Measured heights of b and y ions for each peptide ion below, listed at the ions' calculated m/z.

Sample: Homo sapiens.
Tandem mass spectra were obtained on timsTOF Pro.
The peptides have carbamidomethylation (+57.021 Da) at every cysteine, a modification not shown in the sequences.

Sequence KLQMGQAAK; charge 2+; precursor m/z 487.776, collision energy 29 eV
474.267 33 y5
558.307 28 b5
605.308 100 y6
733.366 31 y7
757.403 25 b7
828.440 33 b8
846.450 30 y8

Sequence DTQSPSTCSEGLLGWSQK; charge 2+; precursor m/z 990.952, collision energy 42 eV
275.171 54 y2
345.140 55 b3
362.203 59 y3
432.173 64 b4
548.283 43 y4
605.304 69 y5
717.305 100 b7
718.388 60 y6
831.472 38 y7
888.494 58 y8
1017.536 39 y9
1104.568 80 y10
1263.516 55 b12
1264.599 41 y11
1376.600 47 b13
1549.732 42 y14

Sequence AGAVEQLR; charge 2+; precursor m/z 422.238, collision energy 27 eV
416.262 50 y3
545.304 100 y4
644.373 48 y5
715.410 16 y6
772.431 44 y7

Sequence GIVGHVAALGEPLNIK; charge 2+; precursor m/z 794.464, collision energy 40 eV
374.240 100 y3
464.262 66 b5
563.330 75 b6
584.377 96 y5
634.367 97 b7
705.404 64 b8
713.419 55 y6
770.441 48 y7
818.488 26 b9
875.510 47 b10
883.525 22 y8
954.562 32 y9
1004.552 90 b11
1025.599 51 y10
1124.667 82 y11
1318.748 50 y13